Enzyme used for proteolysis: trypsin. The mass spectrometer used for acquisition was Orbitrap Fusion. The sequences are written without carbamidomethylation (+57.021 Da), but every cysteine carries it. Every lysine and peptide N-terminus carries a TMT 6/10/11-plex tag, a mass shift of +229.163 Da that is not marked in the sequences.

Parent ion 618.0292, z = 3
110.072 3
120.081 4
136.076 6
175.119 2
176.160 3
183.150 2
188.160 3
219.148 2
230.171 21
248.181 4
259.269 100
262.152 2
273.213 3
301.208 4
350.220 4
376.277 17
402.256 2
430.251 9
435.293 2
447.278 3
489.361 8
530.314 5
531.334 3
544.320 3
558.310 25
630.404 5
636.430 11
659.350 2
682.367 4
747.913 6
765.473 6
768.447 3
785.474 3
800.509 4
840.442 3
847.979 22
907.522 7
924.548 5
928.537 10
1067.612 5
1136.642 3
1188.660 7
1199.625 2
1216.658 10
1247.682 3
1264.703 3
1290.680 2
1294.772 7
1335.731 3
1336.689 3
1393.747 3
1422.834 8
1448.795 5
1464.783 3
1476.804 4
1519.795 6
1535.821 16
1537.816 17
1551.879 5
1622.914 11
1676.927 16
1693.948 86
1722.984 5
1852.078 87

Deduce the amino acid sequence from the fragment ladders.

The precursor appears at m/z 618.0292 with charge 3+; its neutral mass is 1851.066 Da.

y series, C-terminal residue first, counted from water plus a proton (19.018):
y1 376.277: +357.259 = K(+229.16)
y2 489.361: +113.084 = L/I
y3 636.430: +147.069 = F
y4 765.473: +129.043 = E
y5 928.537: +163.064 = Y
y 1294.772: +366.235 = an unread stretch
y 1422.834: +128.062 = Q
y 1551.879: +129.045 = E
Last y -> MH+ (whole peptide): 300.19 = A with the terminal +229.16

From the N-terminus, the b series, with one proton (1.007) as its origin:
b1 301.208: +300.201 = A with the terminal +229.16
b2 430.251: +129.043 = E
b3 558.310: +128.059 = Q
b5 768.447: +210.137 = maybe L/I + P; order not shown
b6 924.548: +156.101 = R
b8 1216.658: +292.110 = maybe E + Y; order not shown
b10 1476.804: +260.146 = maybe F + L/I; order not shown
What remains between the final b ion and the whole peptide (MH+, less water)? 357.26 = K(+229.16)

What the steps support is AEQ<gap 210.137>RYEFLK; they leave the rest open. L stands for leucine or isoleucine, which have the same mass.

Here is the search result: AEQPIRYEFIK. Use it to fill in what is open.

Gap 210.137 -> PI (210.137)
Total: 1851.066 Da calculated, 1851.066 Da from the precursor.

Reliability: near certain, 99%
Peak labels: 120.081 is imm F; 136.076 is imm Y; 230.171 is tag ion; 273.213 is a1; 301.208 is b1; 376.277 is y1; 402.256 is a2; 430.251 is b2; 489.361 is y2; 530.314 is a3; 558.310 is b3; 636.430 is y3; 682.367 is b9^2; 765.473 is y4; 768.447 is b5; 907.522 is b6-NH3; 924.548 is b6; 928.537 is y5; 1067.612 is y6-NH3; 1188.660 is a8; 1199.625 is b8-NH3; 1216.658 is b8; 1294.772 is y8; 1422.834 is y9; 1476.804 is b10; 1551.879 is y10; 1852.078 is precursor
Another precursor seems to contribute: TISVIGM[Oxidation]PM[Oxidation]DLGQAR/3 at m/z 617.33, with 175.119 is y1; 531.334 is b3; 544.320 is y5; 630.404 is b4; 659.350 is y6; 800.509 is b6